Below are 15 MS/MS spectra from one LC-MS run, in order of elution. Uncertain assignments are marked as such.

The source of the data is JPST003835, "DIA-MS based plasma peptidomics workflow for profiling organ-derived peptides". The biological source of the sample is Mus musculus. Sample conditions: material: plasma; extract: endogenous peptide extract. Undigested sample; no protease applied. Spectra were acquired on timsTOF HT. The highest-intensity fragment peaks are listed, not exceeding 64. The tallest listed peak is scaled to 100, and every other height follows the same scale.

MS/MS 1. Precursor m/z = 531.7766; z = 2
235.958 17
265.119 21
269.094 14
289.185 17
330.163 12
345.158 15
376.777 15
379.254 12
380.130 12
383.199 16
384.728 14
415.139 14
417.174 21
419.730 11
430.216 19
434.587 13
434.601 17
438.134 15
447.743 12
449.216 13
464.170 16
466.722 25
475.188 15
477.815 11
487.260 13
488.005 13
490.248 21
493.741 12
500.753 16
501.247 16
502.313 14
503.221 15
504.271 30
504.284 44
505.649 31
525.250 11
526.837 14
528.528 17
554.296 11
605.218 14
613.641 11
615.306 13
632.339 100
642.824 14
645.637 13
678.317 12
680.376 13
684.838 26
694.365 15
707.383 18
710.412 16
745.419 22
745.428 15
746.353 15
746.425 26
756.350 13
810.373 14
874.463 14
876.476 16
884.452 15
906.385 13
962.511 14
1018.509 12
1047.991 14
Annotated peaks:
289.185,y(3) +AKA
504.284,y(5) +SQ
632.339,y(6) +Q
745.419,y(7) +I
874.463,y(8) +E
487.260,b(9) 2+
615.306,y(6)-NH3
756.350,b(7)-H2O
Assignment: TSEIQSQAKA
Confidence: confident, 98%
Precursor error: +3.1 ppm
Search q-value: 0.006
Measured neutral mass: 1061.539 Da

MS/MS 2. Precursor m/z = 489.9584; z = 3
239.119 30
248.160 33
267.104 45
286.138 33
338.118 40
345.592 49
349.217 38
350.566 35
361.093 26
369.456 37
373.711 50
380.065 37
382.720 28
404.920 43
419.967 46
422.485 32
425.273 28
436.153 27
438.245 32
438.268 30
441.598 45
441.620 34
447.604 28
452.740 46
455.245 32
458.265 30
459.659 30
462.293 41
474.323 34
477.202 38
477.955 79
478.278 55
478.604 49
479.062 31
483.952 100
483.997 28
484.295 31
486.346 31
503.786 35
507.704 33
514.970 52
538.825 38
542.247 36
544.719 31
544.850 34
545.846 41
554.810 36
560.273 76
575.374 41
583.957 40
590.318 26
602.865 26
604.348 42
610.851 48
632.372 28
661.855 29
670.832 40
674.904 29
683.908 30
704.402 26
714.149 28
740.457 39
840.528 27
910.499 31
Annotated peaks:
248.160,y(2) +KT
462.293,y(4) +LT
575.374,y(5) +I
267.104,b(2) +EH
382.720,b(6) 2+
503.786,b(8) 2+ +EI
610.851,b(10) 2+ +LT
674.904,b(11) 2+ +K
438.245,b(7)-H2O 2+
483.952,precursor-H2O 3+
Assignment: EHIKQKEILTKT
Confidence: likely, 75%
Measured neutral mass: 1466.853 Da

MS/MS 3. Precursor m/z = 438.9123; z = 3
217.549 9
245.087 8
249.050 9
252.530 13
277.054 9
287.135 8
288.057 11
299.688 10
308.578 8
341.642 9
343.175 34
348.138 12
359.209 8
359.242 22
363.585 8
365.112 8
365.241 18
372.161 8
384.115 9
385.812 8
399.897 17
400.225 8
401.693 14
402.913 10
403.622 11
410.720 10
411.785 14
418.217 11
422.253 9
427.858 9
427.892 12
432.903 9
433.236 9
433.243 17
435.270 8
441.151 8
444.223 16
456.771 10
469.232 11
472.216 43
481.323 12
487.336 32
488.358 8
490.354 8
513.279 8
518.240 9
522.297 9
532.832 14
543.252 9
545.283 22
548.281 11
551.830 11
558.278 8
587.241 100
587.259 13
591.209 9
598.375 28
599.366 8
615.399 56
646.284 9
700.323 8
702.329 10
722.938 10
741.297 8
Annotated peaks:
359.242,y(3) +RLA
487.336,y(4) +K
615.399,y(5) +Q
422.253,y(7) 2+ +DL
522.297,y(9) 2+ +AE
343.175,b(3) +RDA
472.216,b(4) +E
587.241,b(5) +D
700.323,b(6) +L
598.375,y(5)-NH3
299.688,y(5)-NH3 2+
548.281,b(9)-NH3 2+
444.223,a(4)
432.903,precursor-H2O 3+
433.236,precursor-NH3 3+
Assignment: RDAEDLQKRLA
Confidence: probable, 95%
Precursor error: +7.5 ppm
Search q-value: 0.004
Measured neutral mass: 1313.715 Da

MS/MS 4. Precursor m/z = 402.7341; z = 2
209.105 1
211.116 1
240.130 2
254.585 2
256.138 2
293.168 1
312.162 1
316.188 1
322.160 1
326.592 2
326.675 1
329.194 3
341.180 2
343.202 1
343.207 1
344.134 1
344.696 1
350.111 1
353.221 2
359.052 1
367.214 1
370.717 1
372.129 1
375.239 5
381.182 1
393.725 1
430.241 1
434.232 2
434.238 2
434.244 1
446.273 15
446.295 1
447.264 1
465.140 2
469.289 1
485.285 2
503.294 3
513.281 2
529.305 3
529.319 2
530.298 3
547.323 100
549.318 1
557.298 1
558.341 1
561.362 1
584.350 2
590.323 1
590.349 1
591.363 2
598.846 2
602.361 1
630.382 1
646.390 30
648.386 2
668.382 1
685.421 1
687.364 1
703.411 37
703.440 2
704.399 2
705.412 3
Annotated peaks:
375.239,y(3) +RSL
446.273,y(4) +A
547.323,y(5) +T
646.390,y(6) +V
703.411,y(7) +G
530.298,y(5)-NH3
343.202,y(7)-H2O 2+
341.180,b(4)-H2O
393.725,precursor-H2O 2+
329.194,internal-TAR
Assignment: TGVTARSL
Confidence: probable, 95%
Precursor error: +4.4 ppm
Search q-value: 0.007
Measured neutral mass: 803.454 Da

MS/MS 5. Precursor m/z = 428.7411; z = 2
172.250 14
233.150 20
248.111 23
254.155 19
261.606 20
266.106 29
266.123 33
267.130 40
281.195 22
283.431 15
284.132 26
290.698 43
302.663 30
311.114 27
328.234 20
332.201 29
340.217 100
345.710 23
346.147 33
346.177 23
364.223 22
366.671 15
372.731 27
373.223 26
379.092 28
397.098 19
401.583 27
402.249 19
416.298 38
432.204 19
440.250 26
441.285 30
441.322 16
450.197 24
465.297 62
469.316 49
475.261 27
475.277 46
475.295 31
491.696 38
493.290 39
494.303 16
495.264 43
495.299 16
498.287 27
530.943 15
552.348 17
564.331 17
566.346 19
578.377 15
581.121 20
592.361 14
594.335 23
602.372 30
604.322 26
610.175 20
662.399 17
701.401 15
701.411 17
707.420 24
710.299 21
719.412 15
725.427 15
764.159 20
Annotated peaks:
662.399,y(6)
719.412,y(7) +G
266.123,b(3) +HGA
493.290,b(5) +KV
707.420,b(7) +LT
346.177,y(3)-H2O
701.401,y(7)-H2O
248.111,b(3)-H2O
475.277,b(5)-H2O
Assignment: HGAKVLTM
Confidence: probable, 90%
Precursor error: +4.7 ppm
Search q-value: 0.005
Measured neutral mass: 855.468 Da

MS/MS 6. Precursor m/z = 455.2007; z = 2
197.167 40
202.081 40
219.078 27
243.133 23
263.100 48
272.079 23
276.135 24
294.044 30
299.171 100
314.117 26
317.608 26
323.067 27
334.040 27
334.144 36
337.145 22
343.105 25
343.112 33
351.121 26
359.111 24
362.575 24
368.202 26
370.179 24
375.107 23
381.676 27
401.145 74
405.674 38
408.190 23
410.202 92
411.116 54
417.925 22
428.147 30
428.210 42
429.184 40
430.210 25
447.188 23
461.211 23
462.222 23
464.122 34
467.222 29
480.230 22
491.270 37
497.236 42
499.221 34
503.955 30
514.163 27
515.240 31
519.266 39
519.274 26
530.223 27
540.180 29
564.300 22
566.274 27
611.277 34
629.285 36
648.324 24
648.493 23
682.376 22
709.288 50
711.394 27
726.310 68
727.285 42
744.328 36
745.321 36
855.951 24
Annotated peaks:
299.171,b(3) +QGL
428.210,b(4) +E
515.240,b(5) +S
629.285,b(6) +N
744.328,b(7) +D
263.100,y(2)-H2O
410.202,b(4)-H2O
497.236,b(5)-H2O
611.277,b(6)-H2O
726.310,b(7)-H2O
727.285,b(7)-NH3
Assignment: QGLESNDF
Confidence: likely, 75%
Measured neutral mass: 908.387 Da

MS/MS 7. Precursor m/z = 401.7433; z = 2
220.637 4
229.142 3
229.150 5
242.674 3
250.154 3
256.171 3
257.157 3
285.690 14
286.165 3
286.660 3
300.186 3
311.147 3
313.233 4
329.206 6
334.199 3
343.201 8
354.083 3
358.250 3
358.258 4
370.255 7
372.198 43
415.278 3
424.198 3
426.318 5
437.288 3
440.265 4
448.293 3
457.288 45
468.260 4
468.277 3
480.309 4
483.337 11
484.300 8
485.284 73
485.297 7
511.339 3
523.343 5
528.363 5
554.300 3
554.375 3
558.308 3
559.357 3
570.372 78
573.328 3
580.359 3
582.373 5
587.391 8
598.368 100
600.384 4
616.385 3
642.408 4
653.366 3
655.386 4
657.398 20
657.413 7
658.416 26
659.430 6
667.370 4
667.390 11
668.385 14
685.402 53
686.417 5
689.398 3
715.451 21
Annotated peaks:
587.391,y(5)
658.416,y(6) +A
715.451,y(7) +G
372.198,b(4)
485.284,b(5) +L
598.368,b(6) +I
685.402,b(7) +S
343.201,b(7) 2+
570.372,y(5)-NH3
468.260,b(5)-NH3
580.359,b(6)-H2O
667.390,b(7)-H2O
668.385,b(7)-NH3
334.199,b(7)-H2O 2+
457.288,a(5)
Assignment: SGARLISV
Confidence: confident, 98%
Precursor error: +1.5 ppm
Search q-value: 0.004
Measured neutral mass: 801.472 Da

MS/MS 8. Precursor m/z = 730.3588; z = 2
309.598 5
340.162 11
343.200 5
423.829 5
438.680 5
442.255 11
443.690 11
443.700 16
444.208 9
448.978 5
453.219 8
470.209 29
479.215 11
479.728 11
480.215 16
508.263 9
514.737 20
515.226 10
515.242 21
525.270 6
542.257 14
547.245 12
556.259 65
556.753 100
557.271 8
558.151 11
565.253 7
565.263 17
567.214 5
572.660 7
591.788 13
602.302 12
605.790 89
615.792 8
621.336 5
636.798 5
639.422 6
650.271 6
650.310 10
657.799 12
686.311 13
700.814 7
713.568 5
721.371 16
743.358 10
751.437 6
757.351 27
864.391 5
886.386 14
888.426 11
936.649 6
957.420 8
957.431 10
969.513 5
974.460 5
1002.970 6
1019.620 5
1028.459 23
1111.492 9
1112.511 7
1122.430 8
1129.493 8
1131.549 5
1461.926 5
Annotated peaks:
974.460,y(11)
686.311,b(6)
757.351,b(7) +A
886.386,b(8) +E
443.700,b(8) 2+
957.431,b(9) +A
479.215,b(9) 2+
1028.459,b(10) +A
514.737,b(10) 2+
1129.493,b(11) +T
565.263,b(11) 2+
650.310,b(13) 2+ +VA
557.271,y(12)-NH3 2+
470.209,b(9)-H2O 2+
1111.492,b(11)-H2O
556.259,b(11)-H2O 2+
556.753,b(11)-NH3 2+
605.790,b(12)-H2O 2+
515.242,b(10) 2+ isotope
Assignment: (ac)-SAEREAAEAATVAAA
Confidence: probable, 95%
Precursor error: +5.5 ppm
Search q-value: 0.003
Measured neutral mass: 1458.703 Da

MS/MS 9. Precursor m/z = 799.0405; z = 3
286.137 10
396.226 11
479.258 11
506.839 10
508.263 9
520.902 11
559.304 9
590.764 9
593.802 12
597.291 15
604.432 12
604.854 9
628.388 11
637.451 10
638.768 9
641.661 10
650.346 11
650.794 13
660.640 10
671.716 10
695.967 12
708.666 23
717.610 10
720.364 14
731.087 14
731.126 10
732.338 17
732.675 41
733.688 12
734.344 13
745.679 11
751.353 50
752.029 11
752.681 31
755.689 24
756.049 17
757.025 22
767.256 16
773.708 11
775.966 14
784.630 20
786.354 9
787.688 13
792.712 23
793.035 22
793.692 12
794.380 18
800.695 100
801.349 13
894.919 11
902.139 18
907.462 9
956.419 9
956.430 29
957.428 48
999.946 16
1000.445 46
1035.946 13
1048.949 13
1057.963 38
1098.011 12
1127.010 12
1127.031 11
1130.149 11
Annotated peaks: none made
Assignment: unassigned
Measured neutral mass: 2394.100 Da

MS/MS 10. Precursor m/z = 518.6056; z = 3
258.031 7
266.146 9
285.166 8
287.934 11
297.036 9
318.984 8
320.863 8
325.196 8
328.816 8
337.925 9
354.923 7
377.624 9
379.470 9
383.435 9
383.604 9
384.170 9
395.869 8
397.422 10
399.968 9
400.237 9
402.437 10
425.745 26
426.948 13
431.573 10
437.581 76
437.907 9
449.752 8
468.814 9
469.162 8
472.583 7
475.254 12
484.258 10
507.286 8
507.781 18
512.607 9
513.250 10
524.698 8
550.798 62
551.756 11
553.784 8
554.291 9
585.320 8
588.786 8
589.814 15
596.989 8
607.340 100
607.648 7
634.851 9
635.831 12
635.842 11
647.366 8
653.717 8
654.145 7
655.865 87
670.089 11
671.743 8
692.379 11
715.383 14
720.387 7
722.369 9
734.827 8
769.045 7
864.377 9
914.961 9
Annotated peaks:
425.745,y(7) 2+
507.286,y(8) 2+ +Y
550.798,y(9) 2+ +S
607.340,y(10) 2+ +L
655.865,y(11) 2+ +P
437.581,y(11) 3+
720.387,y(12) 2+ +E
512.607,precursor-H2O 3+
Assignment: GGEPLSYTRFSLAR
Confidence: probable, 90%
Precursor error: -3.1 ppm
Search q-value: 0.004
Measured neutral mass: 1552.795 Da

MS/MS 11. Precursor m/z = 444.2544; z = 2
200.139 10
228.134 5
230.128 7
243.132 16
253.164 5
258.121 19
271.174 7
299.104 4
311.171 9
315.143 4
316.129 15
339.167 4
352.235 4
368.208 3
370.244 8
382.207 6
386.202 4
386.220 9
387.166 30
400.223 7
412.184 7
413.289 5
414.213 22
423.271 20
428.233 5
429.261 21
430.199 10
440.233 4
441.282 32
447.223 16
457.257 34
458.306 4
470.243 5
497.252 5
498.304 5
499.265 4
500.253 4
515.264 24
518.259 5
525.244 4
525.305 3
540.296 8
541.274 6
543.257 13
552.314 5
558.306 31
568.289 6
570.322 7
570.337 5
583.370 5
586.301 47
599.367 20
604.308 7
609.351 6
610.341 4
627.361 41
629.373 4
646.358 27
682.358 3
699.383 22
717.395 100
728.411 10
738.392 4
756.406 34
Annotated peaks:
447.223,y(3) +WEL
518.259,y(4) +A
646.358,y(5) +K
717.395,y(6) +A
370.244,b(4)
441.282,b(5) +A
627.361,b(6) +W
756.406,b(7) +E
243.132,y(2)-H2O
500.253,y(4)-H2O
699.383,y(6)-H2O
352.235,b(4)-H2O
423.271,b(5)-H2O
609.351,b(6)-H2O
610.341,b(6)-NH3
738.392,b(7)-H2O
413.289,a(5)
599.367,a(6)
728.411,a(7)
200.139,internal-AK
230.128,internal-AW-CO
258.121,internal-AW
271.174,internal-AKA
316.129,internal-WE
386.220,internal-KAW
387.166,internal-AWE
457.257,internal-AKAW
515.264,internal-KAWE
Assignment: GIAKAWEL
Confidence: confident, 99%
Precursor error: +3.4 ppm
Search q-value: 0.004
Measured neutral mass: 886.494 Da

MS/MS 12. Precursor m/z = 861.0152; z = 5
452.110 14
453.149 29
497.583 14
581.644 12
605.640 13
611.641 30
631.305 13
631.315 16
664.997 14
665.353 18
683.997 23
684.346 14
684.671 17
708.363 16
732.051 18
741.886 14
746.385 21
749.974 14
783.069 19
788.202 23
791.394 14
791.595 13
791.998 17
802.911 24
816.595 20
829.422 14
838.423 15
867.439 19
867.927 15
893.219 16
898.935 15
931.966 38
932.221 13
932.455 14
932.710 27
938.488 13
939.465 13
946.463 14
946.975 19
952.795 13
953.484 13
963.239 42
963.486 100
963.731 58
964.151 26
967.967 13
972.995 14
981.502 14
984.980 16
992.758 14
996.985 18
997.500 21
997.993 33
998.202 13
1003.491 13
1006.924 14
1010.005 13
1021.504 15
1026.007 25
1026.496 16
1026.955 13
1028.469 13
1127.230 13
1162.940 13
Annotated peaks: none made
Assignment: unassigned
Measured neutral mass: 4300.040 Da

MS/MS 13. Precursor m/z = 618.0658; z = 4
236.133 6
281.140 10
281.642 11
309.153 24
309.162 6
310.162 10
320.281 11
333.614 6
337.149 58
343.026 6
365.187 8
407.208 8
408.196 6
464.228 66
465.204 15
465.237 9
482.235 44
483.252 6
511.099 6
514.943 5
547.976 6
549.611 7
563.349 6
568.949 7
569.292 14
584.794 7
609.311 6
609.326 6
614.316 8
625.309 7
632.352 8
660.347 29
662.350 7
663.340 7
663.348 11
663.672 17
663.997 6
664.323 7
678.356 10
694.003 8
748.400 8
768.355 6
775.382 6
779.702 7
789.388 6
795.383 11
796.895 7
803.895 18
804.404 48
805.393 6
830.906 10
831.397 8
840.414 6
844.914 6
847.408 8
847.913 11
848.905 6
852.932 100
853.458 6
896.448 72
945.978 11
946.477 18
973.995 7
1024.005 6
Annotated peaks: none made
Assignment: unidentified
Measured neutral mass: 2468.234 Da

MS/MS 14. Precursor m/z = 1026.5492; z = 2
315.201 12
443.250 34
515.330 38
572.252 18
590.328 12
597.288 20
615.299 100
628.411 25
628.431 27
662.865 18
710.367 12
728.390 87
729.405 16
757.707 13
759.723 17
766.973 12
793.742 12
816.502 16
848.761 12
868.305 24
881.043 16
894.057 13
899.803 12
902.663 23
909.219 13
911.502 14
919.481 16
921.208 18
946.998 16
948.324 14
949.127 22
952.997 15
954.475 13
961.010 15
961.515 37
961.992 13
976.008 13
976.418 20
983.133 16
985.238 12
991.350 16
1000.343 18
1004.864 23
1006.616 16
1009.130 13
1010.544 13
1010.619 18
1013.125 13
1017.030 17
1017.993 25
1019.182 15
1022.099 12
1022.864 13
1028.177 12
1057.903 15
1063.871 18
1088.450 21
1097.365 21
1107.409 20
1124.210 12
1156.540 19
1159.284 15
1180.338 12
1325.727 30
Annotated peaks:
515.330,y(4)
628.411,y(5) +L
662.865,y(11) 2+
919.481,y(16) 2+
443.250,b(4)
615.299,b(6) +GD
728.390,b(7) +L
954.475,b(9) +PE
961.010,b(17) 2+
597.288,b(6)-H2O
710.367,b(7)-H2O
Assignment: TLLDGDLPEQENVLQRVL
Confidence: probable, 90%
Precursor error: -2.9 ppm
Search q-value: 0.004
Measured neutral mass: 2051.084 Da

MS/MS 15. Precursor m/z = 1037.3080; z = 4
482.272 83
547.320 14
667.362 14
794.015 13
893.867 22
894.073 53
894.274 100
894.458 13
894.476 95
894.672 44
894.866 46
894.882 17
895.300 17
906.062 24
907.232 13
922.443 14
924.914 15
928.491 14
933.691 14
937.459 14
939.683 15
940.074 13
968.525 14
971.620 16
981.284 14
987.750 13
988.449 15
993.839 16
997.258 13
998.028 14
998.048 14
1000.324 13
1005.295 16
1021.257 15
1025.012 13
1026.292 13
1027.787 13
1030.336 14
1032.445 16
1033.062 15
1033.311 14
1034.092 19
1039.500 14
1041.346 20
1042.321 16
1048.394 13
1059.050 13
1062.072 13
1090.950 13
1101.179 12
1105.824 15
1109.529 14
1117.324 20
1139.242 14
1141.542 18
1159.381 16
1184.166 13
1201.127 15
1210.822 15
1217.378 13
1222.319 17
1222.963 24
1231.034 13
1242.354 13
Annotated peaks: none made
Assignment: no reliable match
Measured neutral mass: 4145.203 Da